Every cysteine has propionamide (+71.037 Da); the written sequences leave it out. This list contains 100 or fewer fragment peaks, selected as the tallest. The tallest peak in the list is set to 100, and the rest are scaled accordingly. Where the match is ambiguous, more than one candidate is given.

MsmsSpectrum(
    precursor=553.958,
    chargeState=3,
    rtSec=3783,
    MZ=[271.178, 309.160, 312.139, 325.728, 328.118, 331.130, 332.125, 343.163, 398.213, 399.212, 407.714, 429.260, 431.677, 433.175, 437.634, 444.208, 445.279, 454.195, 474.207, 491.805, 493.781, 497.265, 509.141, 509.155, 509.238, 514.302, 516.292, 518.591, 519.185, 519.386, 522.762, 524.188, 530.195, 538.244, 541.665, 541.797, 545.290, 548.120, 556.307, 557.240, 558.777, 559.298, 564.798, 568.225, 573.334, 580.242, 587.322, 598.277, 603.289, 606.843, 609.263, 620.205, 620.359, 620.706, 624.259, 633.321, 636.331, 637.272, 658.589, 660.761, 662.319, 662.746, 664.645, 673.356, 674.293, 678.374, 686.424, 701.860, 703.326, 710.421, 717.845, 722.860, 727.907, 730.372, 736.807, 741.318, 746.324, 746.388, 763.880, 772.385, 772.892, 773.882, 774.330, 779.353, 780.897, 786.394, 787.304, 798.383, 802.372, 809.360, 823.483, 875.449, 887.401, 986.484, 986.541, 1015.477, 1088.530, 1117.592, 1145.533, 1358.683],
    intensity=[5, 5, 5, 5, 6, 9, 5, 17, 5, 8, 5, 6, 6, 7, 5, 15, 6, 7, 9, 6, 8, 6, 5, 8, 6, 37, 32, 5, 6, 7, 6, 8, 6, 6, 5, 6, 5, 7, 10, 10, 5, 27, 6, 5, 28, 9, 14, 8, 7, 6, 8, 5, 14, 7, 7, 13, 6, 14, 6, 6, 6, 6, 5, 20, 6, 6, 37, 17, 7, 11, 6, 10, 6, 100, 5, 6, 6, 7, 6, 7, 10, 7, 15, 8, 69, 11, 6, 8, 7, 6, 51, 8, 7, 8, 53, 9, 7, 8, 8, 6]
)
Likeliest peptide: VTGGDLMYHIQQLGK
Estimated probability: 0.99
Other possibilities: none
Mods: none | Formula: C73H118N20O22S | Matched intensity: 42% | Cleavages seen: 10 of 14 | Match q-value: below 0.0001 | From protein: Protein kinase C gamma type (PRKCG, P05129) | Location: 437-451 | Order taken from the database: D5-L6, Q12-K15
Annotated peaks:
445.28 → y4
573.33 → y5 +Q
686.42 → y6 +I
823.48 → y7 +H
986.54 → y8 +Y
493.78 → y8++
1117.59 → y9 +M
559.30 → y9++
673.36 → y11++ +DL
701.86 → y12++ +G
730.37 → y13++ +G
780.90 → y14++ +T
556.31 → y5-NH3
772.39 → y14-NH3++
343.16 → int GGDL
772.89 → y14-NH3++ isotope

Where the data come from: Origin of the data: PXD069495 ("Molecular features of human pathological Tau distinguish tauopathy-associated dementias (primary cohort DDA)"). The sample under study is from Homo sapiens. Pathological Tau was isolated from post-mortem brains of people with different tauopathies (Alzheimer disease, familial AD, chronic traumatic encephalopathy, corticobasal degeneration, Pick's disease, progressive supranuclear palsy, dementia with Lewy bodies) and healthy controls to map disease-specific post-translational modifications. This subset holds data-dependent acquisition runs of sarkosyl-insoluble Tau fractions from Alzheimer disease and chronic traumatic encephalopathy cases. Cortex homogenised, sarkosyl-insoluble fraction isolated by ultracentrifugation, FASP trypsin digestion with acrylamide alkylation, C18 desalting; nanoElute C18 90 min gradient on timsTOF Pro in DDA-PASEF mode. enzyme=trypsin. Analysis was carried out on timsTOF Pro.